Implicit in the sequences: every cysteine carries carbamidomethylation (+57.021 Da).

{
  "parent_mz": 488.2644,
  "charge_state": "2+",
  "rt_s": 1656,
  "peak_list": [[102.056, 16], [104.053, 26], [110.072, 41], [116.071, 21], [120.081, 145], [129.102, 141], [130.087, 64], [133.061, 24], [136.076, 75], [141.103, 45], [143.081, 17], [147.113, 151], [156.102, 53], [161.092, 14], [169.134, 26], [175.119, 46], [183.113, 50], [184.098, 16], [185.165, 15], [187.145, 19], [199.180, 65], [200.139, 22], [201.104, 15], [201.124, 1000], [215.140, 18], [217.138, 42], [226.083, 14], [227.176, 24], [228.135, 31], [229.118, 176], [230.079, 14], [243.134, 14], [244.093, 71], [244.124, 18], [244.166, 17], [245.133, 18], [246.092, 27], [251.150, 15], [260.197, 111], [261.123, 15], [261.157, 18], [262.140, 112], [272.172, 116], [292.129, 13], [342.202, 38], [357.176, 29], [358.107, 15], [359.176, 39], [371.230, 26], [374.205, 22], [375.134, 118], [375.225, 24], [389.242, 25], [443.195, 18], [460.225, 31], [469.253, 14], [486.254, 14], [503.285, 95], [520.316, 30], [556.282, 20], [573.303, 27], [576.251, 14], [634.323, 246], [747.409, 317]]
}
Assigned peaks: 102.056 [immonium E] | 104.053 [immonium M] | 129.102 [y1-H2O] | 130.087 [y1-NH3] | 147.113 [y1] | 199.180 [int(II-CO)] | 201.124 [a2] | 215.140 [int(EI-CO)] | 217.138 [int(IM-CO)] | 226.083 [int(NE-H2O)] | 227.176 [int(II)] | 229.118 [b2] | 243.134 [int(EI)] | 244.093 [int(NE)] | 245.133 [int(IM)] | 246.092 [int(MN)] | 260.197 [y2] | 342.202 [b3] | 357.176 [int(NEI)] | 359.176 [int(IMN)] | 371.230 [y3-H2O] | 374.205 [y6^2+] | 375.134 [int(MNE)] | 389.242 [y3] | 486.254 [y4-NH3] | 503.285 [y4] | 634.323 [y5] | 747.409 [y6]
Leading candidate: DIIMNEIK [high]
Elemental formula: C42H74N10O14S; Precursor mass error: +3.7 ppm; Backbone bonds with an ion: 6 of 7; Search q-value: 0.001; Precursor neutral mass: 974.514 Da

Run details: The sample: organism: Plasmodium falciparum; strain: NF54; extract: streptavidin pull-down of biotinylated proteins; method: nanoLC-MS/MS Orbitrap Exploris 480 DDA positive mode. The proteins had been digested by trypsin. The data were collected using HCD fragmentation.